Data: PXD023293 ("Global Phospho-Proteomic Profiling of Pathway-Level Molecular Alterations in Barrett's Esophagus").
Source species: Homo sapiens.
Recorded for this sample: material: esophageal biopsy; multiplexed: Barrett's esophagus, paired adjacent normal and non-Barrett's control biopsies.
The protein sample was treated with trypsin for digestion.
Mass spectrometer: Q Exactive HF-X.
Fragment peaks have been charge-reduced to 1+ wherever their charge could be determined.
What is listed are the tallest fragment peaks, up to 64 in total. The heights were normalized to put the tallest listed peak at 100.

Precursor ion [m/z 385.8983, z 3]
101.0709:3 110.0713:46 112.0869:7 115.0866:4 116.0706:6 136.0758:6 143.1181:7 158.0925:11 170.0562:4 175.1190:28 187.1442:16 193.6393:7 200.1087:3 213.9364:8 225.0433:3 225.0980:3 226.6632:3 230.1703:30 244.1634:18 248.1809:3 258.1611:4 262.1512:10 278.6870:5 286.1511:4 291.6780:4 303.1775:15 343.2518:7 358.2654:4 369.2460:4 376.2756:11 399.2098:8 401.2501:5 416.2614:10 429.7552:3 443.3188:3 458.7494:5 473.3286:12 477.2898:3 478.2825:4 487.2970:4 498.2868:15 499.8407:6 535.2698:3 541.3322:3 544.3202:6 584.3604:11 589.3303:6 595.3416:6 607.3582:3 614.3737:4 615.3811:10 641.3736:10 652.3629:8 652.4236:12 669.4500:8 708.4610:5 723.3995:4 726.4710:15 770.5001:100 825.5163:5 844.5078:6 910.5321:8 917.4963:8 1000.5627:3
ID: [TMT6plex]-REPGALGAR
Est. probability: 0.99
PTMs: a TMT 6/10/11-plex tag on the N-terminus
Precursor error: +0.7 ppm
Intensity explained: 29%
Backbone bonds with an ion: 8 of 8
Residues whose order the peaks leave open: none
Assigned peaks:
112.0869	Imm-R-NH3
158.0925	y1-NH3
175.1190	y1
193.6393	b1^2+
230.1703	whole tag
258.1611	b2^2+
286.1511	y3-NH3
303.1775	y3
416.2614	y4
487.2970	y5
498.2868	b2-NH3
544.3202	y6
595.3416	b3-NH3
641.3736	y7
652.3629	b4-NH3
723.3995	b5-NH3
910.5321	b7